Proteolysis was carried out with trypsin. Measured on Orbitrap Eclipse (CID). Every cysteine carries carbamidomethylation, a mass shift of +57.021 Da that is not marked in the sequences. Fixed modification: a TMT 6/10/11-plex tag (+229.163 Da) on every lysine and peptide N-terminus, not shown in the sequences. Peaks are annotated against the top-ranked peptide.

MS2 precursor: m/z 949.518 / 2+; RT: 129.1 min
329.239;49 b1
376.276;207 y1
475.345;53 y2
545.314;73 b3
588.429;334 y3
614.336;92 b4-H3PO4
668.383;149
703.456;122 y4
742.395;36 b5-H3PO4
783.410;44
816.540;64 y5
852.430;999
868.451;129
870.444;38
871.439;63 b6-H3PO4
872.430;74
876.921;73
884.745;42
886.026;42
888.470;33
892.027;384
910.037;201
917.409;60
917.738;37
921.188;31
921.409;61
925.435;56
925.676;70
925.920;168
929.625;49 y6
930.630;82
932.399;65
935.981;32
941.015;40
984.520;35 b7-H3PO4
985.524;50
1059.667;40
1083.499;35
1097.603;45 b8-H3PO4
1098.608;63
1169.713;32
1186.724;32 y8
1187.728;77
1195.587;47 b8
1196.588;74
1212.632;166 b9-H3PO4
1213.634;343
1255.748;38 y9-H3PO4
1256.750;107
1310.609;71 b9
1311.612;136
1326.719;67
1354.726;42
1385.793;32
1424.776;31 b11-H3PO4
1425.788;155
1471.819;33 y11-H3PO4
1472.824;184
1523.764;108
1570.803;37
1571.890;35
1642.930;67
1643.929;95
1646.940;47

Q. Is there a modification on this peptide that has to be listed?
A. Modified: yes (phosphorylation on S4).

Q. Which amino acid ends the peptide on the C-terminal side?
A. Residue: lysine (K).

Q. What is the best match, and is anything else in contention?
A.
#1 VSES[+79.9663]QELIDLVK (confidence 99%)

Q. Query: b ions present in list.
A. b1, b3, b8 and b9.

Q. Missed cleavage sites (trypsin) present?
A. No missed cleavages.

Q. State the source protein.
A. Adenosine deaminase (ADA, Q8IJA9), residues 261 to 272.

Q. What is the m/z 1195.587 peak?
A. Peak at m/z 1195.587, assigned b8: the first 8 residues (VSESQELI), charge 1+.